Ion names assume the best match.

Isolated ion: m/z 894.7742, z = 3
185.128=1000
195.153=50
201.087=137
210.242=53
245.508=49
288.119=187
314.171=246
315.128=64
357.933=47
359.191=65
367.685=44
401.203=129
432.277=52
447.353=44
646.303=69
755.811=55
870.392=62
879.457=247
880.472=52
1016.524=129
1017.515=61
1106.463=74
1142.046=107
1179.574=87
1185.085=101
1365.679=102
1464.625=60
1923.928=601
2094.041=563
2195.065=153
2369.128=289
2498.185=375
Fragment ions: 185.128 [b2]; 201.087 [internal AE]; 288.119 [internal AES]; 314.171 [b3]; 359.191 [internal STGI]; 401.203 [b4]; 432.277 [y4]; 646.303 [b7]; 879.457 [y8]; 1016.524 [y9]; 1179.574 [y10]; 1185.085 [y21++]; 1365.679 [y11]; 1923.928 [y16]; 2094.041 [y18]; 2195.065 [y19]; 2369.128 [y21]; 2498.185 [y22]
Top candidate: IAESSTGITVDDKWYHTSC(+57.02)VTALK - 0.99
Modifications: carbamidomethylation on C19
Chemical formula: C117H184N30O40S
Precursor error: +0.0 ppm
Explained intensity: 85%
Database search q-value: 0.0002
Protein's organism: Nitrososphaera viennensis
Neutral mass: 2681.301 Da
Order not shown by the fragments: I1-A2, T9-K13, T17-V20, T21-K24

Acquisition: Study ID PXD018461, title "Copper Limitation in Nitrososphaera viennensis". Sample: Nitrososphaera viennensis EN76. The sample: strain: EN76; material: cells; treatment: copper limitation (TETA chelator); time: 13 days; extract: TRIzol protein extract. Digestion enzyme: trypsin. Spectrometer: Q Exactive Plus. Note that fragments of known charge are reported as if singly charged.